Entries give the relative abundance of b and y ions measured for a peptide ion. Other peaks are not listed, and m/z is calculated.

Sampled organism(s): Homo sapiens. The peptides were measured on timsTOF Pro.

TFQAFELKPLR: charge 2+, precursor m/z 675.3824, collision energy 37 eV
249.123; 56 "b2"
377.182; 25 "b3"
385.256; 86 "y3"
448.219; 82 "b4"
513.351; 45 "y4"
626.435; 36 "y5"
724.330; 52 "b6"
755.477; 55 "y6"
837.414; 59 "b7"
902.546; 48 "y7"
973.583; 100 "y8"
1101.641; 14 "y9"

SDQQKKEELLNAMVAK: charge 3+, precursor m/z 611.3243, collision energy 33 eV
317.218; 100 "y3"
331.125; 42 "b3"
448.259; 92 "y4"
487.233; 47 "b8++"
519.296; 61 "y5"
600.317; 86 "b10++"
633.339; 83 "y6"
692.857; 49 "b12++"
746.423; 47 "y7"
751.424; 49 "y13++"

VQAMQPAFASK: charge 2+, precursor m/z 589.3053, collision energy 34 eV
299.171; 67 "b3"
452.250; 55 "y4"
620.340; 100 "y6"
879.439; 53 "y8"
950.476; 52 "y9"

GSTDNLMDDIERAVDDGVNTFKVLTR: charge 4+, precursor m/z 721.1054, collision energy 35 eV
361.135; 10 "b4"
382.245; 60 "y6++"
389.251; 43 "y3"
488.319; 61 "y4"
489.790; 100 "y8++"
539.324; 37 "y9++"
567.835; 32 "y10++"
588.262; 13 "b6"
616.414; 85 "y5"
625.349; 39 "y11++"
682.862; 36 "y12++"
763.482; 19 "y6"
767.915; 42 "y14++"
816.862; 31 "b15++"
845.965; 44 "y15++"
864.530; 40 "y7"
910.487; 50 "y16++"
967.029; 41 "y17++"
978.573; 39 "y8"
1024.542; 40 "y18++"
1082.056; 39 "y19++"
1147.576; 32 "y20++"
1249.690; 21 "y11"

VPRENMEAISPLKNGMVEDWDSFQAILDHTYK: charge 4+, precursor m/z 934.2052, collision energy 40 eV
147.113; 31 "y1"
544.790; 32 "y9++"
548.283; 25 "y4"
719.354; 32 "y12++"
727.356; 17 "b6"
776.394; 21 "y6"
790.417; 26 "b14++"
856.398; 9 "b7"
884.448; 31 "b16++"
889.478; 16 "y7"
927.435; 19 "b8"
933.982; 36 "b17++"
934.429; 100 "y15++"
960.515; 21 "y8"
1040.519; 32 "b9"
1056.017; 25 "b19++"
1088.573; 20 "y9"
1206.570; 26 "b21++"
1322.674; 18 "y11"
1404.189; 23 "y24++"
1536.252; 3 "b27++"

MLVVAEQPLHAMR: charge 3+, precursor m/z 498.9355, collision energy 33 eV
257.631; 85 "y4++"
344.200; 25 "b3"
514.255; 39 "y4"
627.340; 34 "y5"
724.392; 80 "y6"
852.451; 27 "y7"
981.493; 16 "y8"
981.544; 27 "b9"
1052.531; 100 "y9"

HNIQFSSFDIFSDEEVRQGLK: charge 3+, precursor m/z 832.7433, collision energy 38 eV
350.727; 100 "y6++"
365.193; 86 "b3"
415.248; 67 "y7++"
445.277; 63 "y4"
479.769; 68 "y8++"
493.252; 59 "b4"
537.283; 81 "y9++"
538.743; 92 "b9++"
580.799; 69 "y10++"
595.285; 70 "b10++"
601.378; 16 "y5"
640.320; 68 "b5"
654.333; 52 "y11++"
700.446; 42 "y6"
710.875; 74 "y12++"
727.352; 52 "b6"
814.384; 77 "b7"
829.489; 20 "y7"
834.370; 88 "b14++"
885.439; 42 "y15++"
928.955; 44 "y16++"
958.532; 72 "y8"
961.453; 44 "b8"
1026.477; 21 "b17++"
1066.518; 43 "y18++"
1073.559; 46 "y9"
1076.480; 42 "b9"
1119.016; 37 "b19++"
1123.060; 33 "y19++"
1160.591; 32 "y10"
1189.564; 41 "b10"
1307.659; 41 "y11"
1336.632; 61 "b11"
1420.743; 39 "y12"

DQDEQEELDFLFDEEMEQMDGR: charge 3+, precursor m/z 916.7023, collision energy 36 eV
606.266; 53 "y5"
735.309; 100 "y6"
745.263; 75 "b6"
866.349; 79 "y7"
874.306; 99 "b7"
995.392; 58 "y8"
1102.417; 78 "b9"
1124.435; 41 "y9"
1386.530; 29 "y11"
1509.638; 10 "b12"

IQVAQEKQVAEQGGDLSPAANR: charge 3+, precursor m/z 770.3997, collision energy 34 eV
242.150; 56 "b2"
341.218; 35 "b3"
528.289; 40 "y5"
548.311; 43 "b10++"
615.321; 39 "y6"
692.844; 47 "y14++"
728.405; 41 "y7"
791.397; 38 "b15++"
797.452; 40 "b7"
843.432; 41 "y8"
900.453; 41 "y9"
925.510; 41 "b8"
949.472; 100 "y18++"
957.475; 46 "y10"
984.990; 27 "y19++"
1024.579; 20 "b9"
1034.525; 81 "y20++"
1085.533; 39 "y11"
1095.616; 32 "b10"
1224.658; 30 "b11"